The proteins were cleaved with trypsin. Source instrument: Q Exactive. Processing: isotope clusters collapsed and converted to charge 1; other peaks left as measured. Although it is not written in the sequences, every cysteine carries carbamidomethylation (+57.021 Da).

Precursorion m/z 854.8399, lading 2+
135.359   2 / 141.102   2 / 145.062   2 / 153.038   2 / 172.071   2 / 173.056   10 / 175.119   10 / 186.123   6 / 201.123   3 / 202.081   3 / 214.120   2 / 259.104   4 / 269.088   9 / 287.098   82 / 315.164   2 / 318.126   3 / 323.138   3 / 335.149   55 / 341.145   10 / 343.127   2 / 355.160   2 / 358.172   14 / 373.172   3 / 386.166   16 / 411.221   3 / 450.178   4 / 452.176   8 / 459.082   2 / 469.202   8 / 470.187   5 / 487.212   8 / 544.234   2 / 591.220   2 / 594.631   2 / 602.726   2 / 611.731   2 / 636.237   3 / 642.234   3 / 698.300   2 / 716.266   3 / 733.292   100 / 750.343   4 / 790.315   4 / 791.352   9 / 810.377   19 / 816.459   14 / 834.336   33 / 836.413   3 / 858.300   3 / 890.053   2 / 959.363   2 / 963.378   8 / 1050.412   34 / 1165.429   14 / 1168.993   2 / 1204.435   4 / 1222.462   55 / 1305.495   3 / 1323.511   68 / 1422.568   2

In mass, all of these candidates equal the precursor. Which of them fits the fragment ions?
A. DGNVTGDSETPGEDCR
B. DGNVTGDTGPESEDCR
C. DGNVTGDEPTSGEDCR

A. b and y ion matches: 18 for A, 14 for B and 15 for C.

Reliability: almost certain, 99%
Peaks accounted for: y6 (733.292), b3 (287.098), y12 (1323.511), y11 (1222.462), y2 (335.149), y9 (1050.412), y7 (834.336), b4 (386.166), a4 (358.172), y10 (1165.429), y1 (175.119), b2 (173.056), b3-H2O (269.088), b5 (487.212), y8 (963.378), b5-H2O (469.202), NV-CO internal (186.123), b5-NH3 (470.187), y3 (450.178), a3 (259.104), y11-H2O (1204.435), VT internal (201.123), VTGD internal (373.172), y2-NH3 (318.126), y5 (636.237), b7-NH3 (642.234), y6-NH3 (716.266), y12-H2O (1305.495), b9-NH3 (858.300), b6 (544.234), y13 (1422.568), y11-H2O 2+ (602.726), y11 2+ (611.731), NVT internal (315.164), b10-NH3 (959.363), NV internal (214.120), GN internal (172.071), a2 (145.062)